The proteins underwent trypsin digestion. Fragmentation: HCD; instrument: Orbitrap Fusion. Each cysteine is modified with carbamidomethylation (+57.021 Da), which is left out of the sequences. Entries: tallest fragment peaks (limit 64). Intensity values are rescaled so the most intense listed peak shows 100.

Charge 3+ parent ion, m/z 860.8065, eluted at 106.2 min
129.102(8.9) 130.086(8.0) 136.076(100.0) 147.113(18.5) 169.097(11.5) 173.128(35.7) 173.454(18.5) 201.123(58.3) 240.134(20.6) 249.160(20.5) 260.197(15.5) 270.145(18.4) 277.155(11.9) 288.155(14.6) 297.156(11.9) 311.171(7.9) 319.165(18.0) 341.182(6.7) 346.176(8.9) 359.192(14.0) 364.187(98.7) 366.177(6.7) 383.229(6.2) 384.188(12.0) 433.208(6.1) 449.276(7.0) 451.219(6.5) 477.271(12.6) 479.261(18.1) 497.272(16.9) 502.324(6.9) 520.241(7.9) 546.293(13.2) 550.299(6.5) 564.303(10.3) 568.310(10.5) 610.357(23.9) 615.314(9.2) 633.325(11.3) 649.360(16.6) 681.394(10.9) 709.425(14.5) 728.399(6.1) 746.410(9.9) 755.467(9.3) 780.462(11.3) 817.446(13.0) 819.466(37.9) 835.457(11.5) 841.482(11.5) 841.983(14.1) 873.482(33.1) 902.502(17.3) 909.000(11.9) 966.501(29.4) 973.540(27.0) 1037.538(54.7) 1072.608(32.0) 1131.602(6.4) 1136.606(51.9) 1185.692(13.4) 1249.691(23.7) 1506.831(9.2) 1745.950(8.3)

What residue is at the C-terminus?
The residue is lysine (K).

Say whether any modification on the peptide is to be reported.
Yes, report oxidation on M18 and oxidation on M21.

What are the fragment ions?
imm. Y 136.076, b(3) 364.187, b(2) 201.123, y(9) 1037.538, y(10) 1136.606, y(7) 819.466, a(2) 173.128, y(17)++ 873.482, y(10)-CH4SO 1072.608, y(8) 966.501, y(9)-CH4SO 973.540, y(11) 1249.691, internal APA 240.134, internal LY-CO 249.160, y(1) 147.113, internal ISS-H2O 270.145, y(8)-CH4SO 902.502, internal PAAGSL 497.272, y(5) 649.360, y(2) 260.197, internal ISS 288.155, y(17)-CH4SO++ iso1 841.983, internal SSLA 359.192, y(11)-CH4SO 1185.692, b(5)-H2O 546.293, b(8)-H2O 817.446, b(4) 477.271, internal PAAGS 384.188, internal PAAG 297.156, y(18)++ 909.000, internal LY 277.155, y(17)-CH4SO++ 841.482, b(8) 835.457, internal AP 169.097, b(6)-H2O 633.325, b(5) 564.303, b(7)-H2O 746.410, y(7)-CH4SO 755.467, y(14) 1506.831, b(3)-H2O 346.176, y(1)-H2O 129.102, y(17) 1745.950, y(1)-NH3 130.086, internal APAA 311.171, a(4) 449.276, y(4) 502.324, internal YISS 451.219, b(12) 1131.602

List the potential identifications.
#1 SLYISSLAPAAGSLIVAM[Oxidation]GIM[Oxidation]ELLK (prob. 0.99)

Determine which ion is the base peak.
For m/z 136.076, the assignment is imm. Y: the immonium ion of tyrosine.

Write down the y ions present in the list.
y1, y2, y4, y5, y7, y8, y9, y10, y11, y14, y17 and y18.

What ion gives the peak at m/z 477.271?
m/z 477.271 is labelled b(4), which refers to the first 4 residues (SLYI), charge 1+.